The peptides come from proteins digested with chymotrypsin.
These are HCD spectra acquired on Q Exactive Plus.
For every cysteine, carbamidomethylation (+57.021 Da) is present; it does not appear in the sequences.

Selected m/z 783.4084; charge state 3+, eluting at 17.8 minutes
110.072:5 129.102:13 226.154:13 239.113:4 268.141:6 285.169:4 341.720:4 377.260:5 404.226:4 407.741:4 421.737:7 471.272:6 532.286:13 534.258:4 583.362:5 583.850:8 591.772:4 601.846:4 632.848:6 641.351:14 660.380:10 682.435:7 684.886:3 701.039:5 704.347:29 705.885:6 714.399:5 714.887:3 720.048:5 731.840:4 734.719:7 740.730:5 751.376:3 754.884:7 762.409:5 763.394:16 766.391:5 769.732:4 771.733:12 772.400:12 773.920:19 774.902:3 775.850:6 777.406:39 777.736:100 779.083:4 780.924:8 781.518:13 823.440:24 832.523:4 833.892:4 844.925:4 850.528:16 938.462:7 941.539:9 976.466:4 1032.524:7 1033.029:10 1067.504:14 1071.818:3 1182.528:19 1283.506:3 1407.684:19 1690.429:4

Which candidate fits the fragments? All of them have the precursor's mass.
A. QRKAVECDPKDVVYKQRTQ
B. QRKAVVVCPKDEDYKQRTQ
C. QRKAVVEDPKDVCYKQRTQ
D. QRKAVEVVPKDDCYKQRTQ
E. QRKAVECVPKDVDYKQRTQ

B - QRKAVVVCPKDEDYKQRTQ. b and y ions matched in the spectrum: 10 for A, 25 for B, 12 for C, 9 for D and 11 for E.

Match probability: 98%
Peak labels: precursor-NH3 3+ = 777.736; precursor-H2O 3+ = 777.406; y11 2+ = 704.347; y6 = 823.440; y11 = 1407.684; y9 = 1182.528; b13 2+ = 763.394; b11 2+ = 641.351; y8 = 1067.504; int(PK) = 226.154; b7 = 781.518; y4 = 532.286; y17 2+ iso1 = 1033.029; y5 = 660.380; b8 = 941.539; b10 2+ = 583.850; y7 = 938.462; b13-NH3 2+ = 754.884; b6 = 682.435; y17 2+ = 1032.524; b8 2+ = 471.272; y12-NH3 2+ = 775.850; b12 2+ = 705.885; b11-NH3 2+ = 632.848; b2-NH3 = 268.141; b5 = 583.362; b14 2+ = 844.925; b2 = 285.169; b6 2+ = 341.720; y13 2+ = 833.892; y8 2+ = 534.258; y3 = 404.226; y9 2+ = 591.772